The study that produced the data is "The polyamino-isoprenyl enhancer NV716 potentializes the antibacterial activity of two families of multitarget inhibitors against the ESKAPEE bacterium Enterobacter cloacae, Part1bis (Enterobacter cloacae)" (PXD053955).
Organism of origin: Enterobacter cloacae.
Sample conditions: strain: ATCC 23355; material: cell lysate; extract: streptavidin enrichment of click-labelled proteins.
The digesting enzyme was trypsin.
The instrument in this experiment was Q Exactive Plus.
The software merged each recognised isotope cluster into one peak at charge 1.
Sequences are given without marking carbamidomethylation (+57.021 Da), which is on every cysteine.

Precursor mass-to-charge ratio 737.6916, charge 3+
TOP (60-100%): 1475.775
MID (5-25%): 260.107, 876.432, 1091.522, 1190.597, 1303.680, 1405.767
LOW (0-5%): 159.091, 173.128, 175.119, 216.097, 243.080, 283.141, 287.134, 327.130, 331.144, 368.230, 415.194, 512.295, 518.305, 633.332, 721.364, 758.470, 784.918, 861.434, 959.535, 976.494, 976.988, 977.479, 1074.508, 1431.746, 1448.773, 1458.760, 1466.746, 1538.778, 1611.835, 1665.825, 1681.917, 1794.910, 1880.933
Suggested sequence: MQASGAQAYLVNTGWN(deam)GTGKR (0.99)
Mods: deamidation on N16; Elemental formula: C94H147N29O31S; Precursor mass error: -0.4 ppm; Intensity explained: 36%; Backbone bonds with an ion: 12 of 20; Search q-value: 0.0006; Measured neutral mass: 2210.053 Da; Residues the ladder does not order: M1-Q2, S4-A6, Q7-A8, G14-W15, G17-K20
Fragment matches:
- 1091.522: y10
- 1190.597: y11
- 260.107: b2
- 1303.680: y12
- 876.432: y8
- 977.479: y9
- 518.305: y5
- 175.119: y1
- 1466.746: y13
- 1880.933: y18
- 976.988: y19++ isotope
- 1074.508: y10-NH3
- 331.144: b3
- 243.080: b2-NH3
- 633.332: y6
- 976.494: y19++
- 159.091: immonium W
- 1665.825: y15
- 216.097: internal ASG
- 287.134: internal QAS